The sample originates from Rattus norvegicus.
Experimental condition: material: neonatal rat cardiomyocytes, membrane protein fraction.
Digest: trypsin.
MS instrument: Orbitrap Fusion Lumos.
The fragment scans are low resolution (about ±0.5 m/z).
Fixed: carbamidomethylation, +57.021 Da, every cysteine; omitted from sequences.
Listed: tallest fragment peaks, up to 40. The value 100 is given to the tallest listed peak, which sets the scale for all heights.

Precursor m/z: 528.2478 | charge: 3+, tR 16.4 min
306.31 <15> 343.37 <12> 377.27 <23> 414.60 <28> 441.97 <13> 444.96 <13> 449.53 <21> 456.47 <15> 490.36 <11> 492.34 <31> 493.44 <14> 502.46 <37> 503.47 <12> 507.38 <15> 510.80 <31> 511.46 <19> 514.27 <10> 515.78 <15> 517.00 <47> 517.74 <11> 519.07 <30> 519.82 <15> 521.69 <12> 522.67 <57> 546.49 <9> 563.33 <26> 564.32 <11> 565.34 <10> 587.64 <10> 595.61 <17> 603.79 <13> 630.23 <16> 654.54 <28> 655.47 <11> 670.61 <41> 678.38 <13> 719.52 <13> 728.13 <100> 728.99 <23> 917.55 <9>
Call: KDIRDYNDADMAR - 99%
PTMs: none; Molecular formula: C64H103N21O24S; Intensity explained: 41%; Backbone bonds with an ion: 6 of 12; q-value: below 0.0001; Protein: LRP chaperone MESD (Mesd, Q5U2R7); Protein positions: 44-56
What each peak is: 377.27 -> y3+, 492.34 -> y4+, 510.80 -> b8++, 522.67 -> precursor-H2O+++, 546.49 -> b9++, 563.33 -> y5+, 564.32 -> y5+ isotope, 603.79 -> b10++, 670.61 -> y11++, 678.38 -> y6+, 728.13 -> y12++